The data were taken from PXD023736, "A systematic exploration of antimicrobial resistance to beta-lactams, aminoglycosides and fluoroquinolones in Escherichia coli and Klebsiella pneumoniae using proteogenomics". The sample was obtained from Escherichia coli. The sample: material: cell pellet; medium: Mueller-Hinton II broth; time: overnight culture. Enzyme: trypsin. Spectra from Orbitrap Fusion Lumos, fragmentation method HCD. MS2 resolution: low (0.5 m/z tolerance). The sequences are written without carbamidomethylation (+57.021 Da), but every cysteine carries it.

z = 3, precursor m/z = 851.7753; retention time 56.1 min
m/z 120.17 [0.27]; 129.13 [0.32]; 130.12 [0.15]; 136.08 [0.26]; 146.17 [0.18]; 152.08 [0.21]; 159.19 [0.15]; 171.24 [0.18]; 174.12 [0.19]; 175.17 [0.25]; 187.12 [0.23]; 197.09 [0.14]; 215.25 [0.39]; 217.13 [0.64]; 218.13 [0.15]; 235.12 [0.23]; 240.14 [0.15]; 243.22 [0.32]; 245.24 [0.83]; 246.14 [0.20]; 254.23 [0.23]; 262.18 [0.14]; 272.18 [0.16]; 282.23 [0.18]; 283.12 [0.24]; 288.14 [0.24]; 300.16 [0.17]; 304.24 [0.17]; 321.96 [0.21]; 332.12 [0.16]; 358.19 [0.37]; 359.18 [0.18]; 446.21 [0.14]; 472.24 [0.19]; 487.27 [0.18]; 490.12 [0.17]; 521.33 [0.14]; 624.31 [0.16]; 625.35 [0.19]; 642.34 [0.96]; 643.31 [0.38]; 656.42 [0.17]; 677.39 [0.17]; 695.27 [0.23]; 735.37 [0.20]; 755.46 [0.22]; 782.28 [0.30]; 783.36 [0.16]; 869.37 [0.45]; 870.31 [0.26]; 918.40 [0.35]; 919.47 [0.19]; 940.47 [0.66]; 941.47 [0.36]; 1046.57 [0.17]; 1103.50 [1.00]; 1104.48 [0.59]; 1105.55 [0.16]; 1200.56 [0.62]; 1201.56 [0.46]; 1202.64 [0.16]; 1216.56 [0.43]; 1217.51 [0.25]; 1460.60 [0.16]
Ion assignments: 175.17 = y1 +R; 288.14 = y2 +L; 642.34 = y5 +PQE; 755.46 = y6 +I; 918.40 = y7 +Y; 1046.57 = y8 +Q; 1103.50 = y9 +G; 1200.56 = y10 +P; 187.12 = b2 +EG; 300.16 = b3 +I; 490.12 = b4 +W(+3.99); 487.27 = b8 2+; 677.39 = b11 2+ +EHN; 624.31 = y5-H2O; 625.35 = y5-NH3; 472.24 = b4-H2O; 272.18 = a3; 136.08 = immonium Y; 643.31 = y5 isotope; 919.47 = y7 isotope; 1104.48 = y9 isotope; 1201.56 = y10 isotope
Putative peptide: EGIW(+3.99)IEKLEHNPGQYIPQELR - 0.90
PTMs: oxidation to kynurenine on W4
Formula: C115H177N31O35
Monoisotopic mass: 2552.3023 Da
Precursor mass error: +0.7 ppm
Cleavages seen: 12 of 20
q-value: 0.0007
Source protein: Fumarate hydratase class I, anaerobic (fumB, P14407)
Residues: 331-351
Precursor neutral mass: 2552.304 Da